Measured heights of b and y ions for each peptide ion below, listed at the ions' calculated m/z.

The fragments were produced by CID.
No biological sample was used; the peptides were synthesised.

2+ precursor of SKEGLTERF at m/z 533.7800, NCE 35
166.086 2 y1
216.134 27 b2
258.145 1 b5(2+)
276.642 2 y4(2+)
322.187 9 y2
345.177 24 b3
402.198 3 b4
451.230 28 y3
490.264 10 y8(2+)
515.282 23 b5
552.278 34 y4
616.330 3 b6
665.362 11 y5
722.383 69 y6
745.373 4 b7
851.426 100 y7
901.474 3 b8

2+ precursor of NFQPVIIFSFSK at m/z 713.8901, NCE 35
234.145 6 y2
262.119 8 b2
381.213 2 y3
390.177 29 b3
421.245 2 y7(2+)
468.245 5 y4
470.779 2 y8(2+)
519.305 4 y9(2+)
583.334 15 y10(2+)
586.298 3 b5
615.314 12 y5
656.869 6 y11(2+)
699.382 6 b6
728.398 12 y6
812.466 4 b7
841.482 5 y7
940.550 2 y8
959.535 2 b8
1037.603 100 y9
1165.662 16 y10

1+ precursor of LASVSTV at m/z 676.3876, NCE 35
219.134 2 y2
272.160 9 b3
306.166 25 y3
371.229 58 b4
405.234 13 y4
458.261 45 b5
492.266 43 y5
559.309 100 b6
563.304 4 y6

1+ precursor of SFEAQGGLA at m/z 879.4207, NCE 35
435.187 2 b4
445.241 4 y5
516.278 5 y6
563.246 7 b5
620.267 6 b6
645.320 5 y7
677.289 10 b7
790.373 100 b8

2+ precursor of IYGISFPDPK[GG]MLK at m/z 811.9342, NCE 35
260.197 1 y2
277.155 5 b2
334.176 11 b3
391.237 2 y3
447.260 6 b4
471.758 5 y7(2+)
534.292 3 b5
545.292 2 y8(2+)
588.808 2 y9(2+)
616.819 1 b10(2+)
633.375 2 y4
645.350 4 y10(2+)
673.860 18 y11(2+)
681.361 23 b6
682.339 5 b11(2+)
730.428 41 y5
738.881 2 b12(2+)
755.392 15 y12(2+)
778.413 3 b7
845.455 3 y6
893.440 11 b8
942.508 100 y7
1089.576 25 y8
1176.608 58 y9
1232.631 2 b10
1289.692 2 y10
1346.714 5 y11
1363.672 2 b11
1476.755 4 b12

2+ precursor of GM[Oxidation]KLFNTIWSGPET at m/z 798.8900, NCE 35
333.159 3 b3
346.161 13 y3
403.182 12 y4
446.243 7 b4
461.247 1 b8(2+)
490.214 19 y5
554.286 2 b9(2+)
593.312 22 b5
597.802 3 b10(2+)
626.313 4 b11(2+)
674.840 10 b12(2+)
676.294 100 y6
696.862 4 y12(2+)
707.354 24 b6
739.361 60 b13(2+)
770.379 41 y13(2+)
789.378 55 y7
808.402 5 b7
890.425 18 y8
921.486 76 b8
1004.468 22 y9
1107.566 48 b9
1151.537 16 y10
1194.598 28 b10
1251.619 17 b11
1264.621 11 y11
1392.716 4 y12

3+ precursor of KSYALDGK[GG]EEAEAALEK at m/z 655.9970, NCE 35
216.134 2 b2
276.155 8 y2
282.163 1 b5(2+)
366.200 1 y7(2+)
379.198 4 b3
389.239 12 y3
450.235 12 b4
460.277 23 y4
489.256 13 b8(2+)
495.243 2 y9(2+)
531.314 35 y5
553.777 21 b9(2+)
563.319 37 b5
616.312 11 y10(2+)
618.299 83 b10(2+)
644.823 59 y11(2+)
660.356 9 y6
678.346 100 b6
702.336 24 y12(2+)
718.339 10 b12(2+)
731.393 58 y7
735.367 52 b7
753.857 9 b13(2+)
758.878 10 y13(2+)
789.376 8 b14(2+)
794.397 11 y14(2+)
845.918 12 b15(2+)
860.436 56 y8
875.928 24 y15(2+)
910.439 33 b16(2+)
919.444 91 y16(2+)
977.505 10 b8
989.479 31 y9
1106.548 2 b9
1288.638 3 y11
1403.665 1 y12

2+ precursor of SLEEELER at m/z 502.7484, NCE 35
175.119 6 y1
201.123 32 b2
304.162 14 y2
330.166 11 b3
338.169 2 y5(2+)
402.690 14 y6(2+)
417.246 10 y3
459.209 9 b4
546.288 14 y4
588.251 6 b5
675.331 39 y5
701.335 5 b6
804.373 100 y6
830.378 6 b7

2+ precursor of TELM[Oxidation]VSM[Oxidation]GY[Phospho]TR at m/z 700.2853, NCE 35
231.098 6 b2
276.167 6 y2
344.182 7 b3
405.646 1 y6(2+)
455.180 4 y7(2+)
491.217 20 b4
519.196 6 y3
528.698 8 y8(2+)
576.218 32 y4
585.240 91 y9(2+)
590.285 24 b5
649.761 5 y10(2+)
677.317 13 b6
723.253 15 y5
810.285 100 y6
824.353 7 b7
881.374 3 b8
909.354 47 y7
1056.389 20 y8
1124.404 5 b9
1169.473 7 y9
1225.452 6 b10

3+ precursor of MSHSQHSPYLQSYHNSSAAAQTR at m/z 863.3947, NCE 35
273.653 2 y5(2+)
276.167 1 y2
356.139 4 b3
398.164 2 b7(2+)
404.225 2 y3
443.171 8 b4
446.690 5 b8(2+)
475.262 8 y4
521.755 33 y10(2+)
528.222 3 b9(2+)
546.299 23 y5
571.229 19 b5
584.764 4 b10(2+)
603.286 9 y11(2+)
617.337 25 y6
646.803 13 y12(2+)
648.793 8 b11(2+)
692.309 8 b12(2+)
704.369 30 y7
708.288 29 b6
710.832 2 y13(2+)
767.374 18 y14(2+)
773.841 17 b13(2+)
791.401 63 y8
795.320 31 b7
842.370 28 b14(2+)
848.906 21 y15(2+)
897.432 90 y16(2+)
899.392 40 b15(2+)
905.444 100 y9
940.948 83 y17(2+)
942.908 5 b16(2+)
986.424 9 b17(2+)
1009.477 77 y18(2+)
1021.942 6 b18(2+)
1042.502 61 y10
1055.436 12 b9
1057.461 13 b19(2+)
1117.023 60 y20(2+)
1168.520 25 b10
1185.552 6 y21(2+)
1205.566 12 y11
1207.533 5 b22(2+)
1229.068 6 y22(2+)
1292.598 15 y12
1296.579 15 b11
1383.611 2 b12
1420.656 4 y13
1533.740 3 y14
1546.674 10 b13
1696.804 1 y15

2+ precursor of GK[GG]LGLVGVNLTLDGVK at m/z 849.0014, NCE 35
300.167 6 b2
303.203 5 y3
413.251 14 b3
418.230 4 y4
470.272 5 b4
508.293 1 y10(2+)
531.314 4 y5
583.356 23 b5
632.361 8 y6
682.425 54 b6
699.422 2 y14(2+)
726.414 1 b14(2+)
739.446 7 b7
745.445 6 y7
775.949 1 b15(2+)
820.491 7 y15(2+)
838.515 12 b8
859.488 19 y8
952.557 3 b9
958.557 10 y9
1015.578 100 y10
1065.641 5 b10
1114.647 52 y11
1166.689 4 b11
1227.731 9 y12
1279.773 3 b12
1284.752 39 y13
1394.800 7 b13
1397.836 25 y14
1550.890 4 b15

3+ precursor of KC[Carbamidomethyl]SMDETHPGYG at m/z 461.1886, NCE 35
239.103 4 y2
254.106 1 b4(2+)
289.133 2 b2
311.620 11 b5(2+)
316.145 5 y6(2+)
376.165 24 b3
380.667 5 y7(2+)
393.177 21 y4
426.665 37 b7(2+)
438.180 13 y8(2+)
495.194 26 b8(2+)
503.700 2 y9(2+)
507.205 10 b4
530.236 9 y5
543.721 6 b9(2+)
547.216 4 y10(2+)
572.232 23 b10(2+)
622.232 12 b5
627.232 11 y11(2+)
631.283 23 y6
653.763 100 b11(2+)
751.275 2 b6
760.326 6 y7
875.353 3 y8

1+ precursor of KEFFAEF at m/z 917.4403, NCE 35
258.145 2 b2
295.129 4 y2
366.166 7 y3
405.213 8 b3
513.234 2 y4
552.282 15 b4
623.319 41 b5
660.303 7 y5
752.361 100 b6
789.345 5 y6